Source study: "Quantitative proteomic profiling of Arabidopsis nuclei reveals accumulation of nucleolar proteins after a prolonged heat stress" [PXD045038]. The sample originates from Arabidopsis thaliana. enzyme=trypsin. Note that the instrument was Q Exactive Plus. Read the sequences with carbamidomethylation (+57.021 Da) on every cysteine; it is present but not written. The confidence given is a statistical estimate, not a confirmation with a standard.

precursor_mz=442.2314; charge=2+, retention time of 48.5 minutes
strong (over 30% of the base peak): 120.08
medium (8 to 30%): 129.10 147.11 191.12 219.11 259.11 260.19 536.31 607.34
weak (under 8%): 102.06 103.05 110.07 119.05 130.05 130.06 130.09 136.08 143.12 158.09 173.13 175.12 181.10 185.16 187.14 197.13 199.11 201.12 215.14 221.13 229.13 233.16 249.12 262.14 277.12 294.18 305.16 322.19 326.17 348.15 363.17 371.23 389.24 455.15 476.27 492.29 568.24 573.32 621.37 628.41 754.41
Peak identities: 147.11 is y1 +K, 260.19 is y2 +L, 389.24 is y3 +E, 607.34 is y5 +FA, 754.41 is y6 +F, 277.12 is b2 +EF, 129.10 is y1-H2O, 130.09 is y1-NH3, 371.23 is y3-H2O, 259.11 is b2-H2O, 102.06 is a1, 249.12 is a2, 191.12 is internal-FA-CO, 219.11 is internal-FA, 120.08 is Imm-F
Best match: EFFAELK, 90%; else EFAFELK, 5%
Modified residues: none; Monoisotopic mass: 882.4487 Da; Precursor mass error: -0.5 ppm; Matched intensity: 65%